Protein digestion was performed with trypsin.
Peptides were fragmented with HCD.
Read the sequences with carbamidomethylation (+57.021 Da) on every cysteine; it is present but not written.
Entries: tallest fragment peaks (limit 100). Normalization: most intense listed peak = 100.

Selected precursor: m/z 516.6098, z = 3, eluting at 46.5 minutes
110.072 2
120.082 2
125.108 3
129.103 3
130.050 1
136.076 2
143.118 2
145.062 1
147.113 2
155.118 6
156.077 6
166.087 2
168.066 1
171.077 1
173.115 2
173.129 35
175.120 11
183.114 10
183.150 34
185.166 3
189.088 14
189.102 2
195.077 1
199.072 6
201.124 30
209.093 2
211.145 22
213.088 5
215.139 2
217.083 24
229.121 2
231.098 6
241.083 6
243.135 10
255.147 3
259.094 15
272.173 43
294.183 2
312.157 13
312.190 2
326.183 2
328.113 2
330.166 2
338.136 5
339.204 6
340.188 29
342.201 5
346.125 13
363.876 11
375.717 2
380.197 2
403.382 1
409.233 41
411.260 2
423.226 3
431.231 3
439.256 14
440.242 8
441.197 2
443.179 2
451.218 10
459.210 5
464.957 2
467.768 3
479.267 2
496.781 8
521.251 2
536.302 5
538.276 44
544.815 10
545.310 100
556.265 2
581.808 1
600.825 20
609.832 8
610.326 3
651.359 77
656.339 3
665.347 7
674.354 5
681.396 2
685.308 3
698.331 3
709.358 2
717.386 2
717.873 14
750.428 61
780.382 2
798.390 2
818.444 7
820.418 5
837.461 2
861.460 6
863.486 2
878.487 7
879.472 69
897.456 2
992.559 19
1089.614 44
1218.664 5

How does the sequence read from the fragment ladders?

The neutral mass calculated from the precursor m/z 516.6098 and charge 3+ is 1546.808 Da.

Start at 19.018 (water plus a proton) and follow the y series from the C-terminus:
y1 175.120: +156.102 = R
y2 272.173: +97.053 = P
y3 409.233: +137.060 = H
y4 538.276: +129.043 = E
y5 651.359: +113.083 = L/I
y6 750.428: +99.069 = V
y7 879.472: +129.044 = a mass that would fit E
y8 992.559: +113.087 = L/I
y9 1089.614: +97.055 = P
y10 1218.664: +129.050 = E
What remains between the final y ion and the whole peptide (MH+)? 329.15 = a gap of unknown composition

b ladder from the N-terminus, baseline proton = 1.007:
b2 201.124: +200.117 = possibly L/I + S, or T + V (order not shown)
b3 330.166: +129.042 = E
b4 459.210: +129.044 = E
b5 556.265: +97.055 = P
b7 798.390: +242.125 = possibly E + L/I, or K + N (order not shown)
b8 897.456: +99.066 = V

That gives <200.117>EEPL<129.044>VLEHPR; these steps do not settle the rest. Read L as L or I.

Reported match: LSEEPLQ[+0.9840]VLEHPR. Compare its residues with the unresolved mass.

LS weighs 200.116, for the gap of 200.117.
Q[+0.9840] weighs 129.043, for the gap of 129.044.
Total: 1546.799 Da calculated, 1546.808 Da from the precursor.

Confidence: 0.99
Fragment ions: 110.072 = immonium H, 173.129 = a2, 175.120 = y1, 183.114 = b2-H2O, 183.150 = internal PL-CO, 189.088 = internal SE-CO, 199.072 = internal SE-H2O, 201.124 = b2, 211.145 = internal PL, 215.139 = internal LQ[+0.9840]-CO, 217.083 = internal SE, 229.121 = internal Q[+0.9840]V, 231.098 = internal EE-CO, 241.083 = internal EE-H2O, 243.135 = internal LQ[+0.9840], 255.147 = y2-NH3, 259.094 = internal EE, 272.173 = y2, 312.157 = b3-H2O, 326.183 = y5++, 328.113 = internal SEE-H2O, 330.166 = b3, 340.188 = internal EPL, 342.201 = internal LQ[+0.9840]V, 346.125 = internal SEE, 375.717 = y6++, 380.197 = internal LEH, 409.233 = y3, 431.231 = y7-H2O++, 439.256 = internal PLQ[+0.9840]V, 440.242 = y7++, 441.197 = b4-H2O, 443.179 = internal SEEP, 459.210 = b4, 479.267 = internal VLEH, 496.781 = y8++, 521.251 = y4-NH3, 536.302 = y9-H2O++, 538.276 = y4, 545.310 = y9++, 556.265 = b5, 600.825 = y10-H2O++, 609.832 = y10++, 651.359 = y5, 665.347 = y11-H2O++, 674.354 = y11++, 709.358 = y12-NH3++, 717.873 = y12++, 750.428 = y6, 780.382 = b7-H2O, 798.390 = b7, 861.460 = y7-H2O, 879.472 = y7, 897.456 = b8, 992.559 = y8, 1089.614 = y9, 1218.664 = y10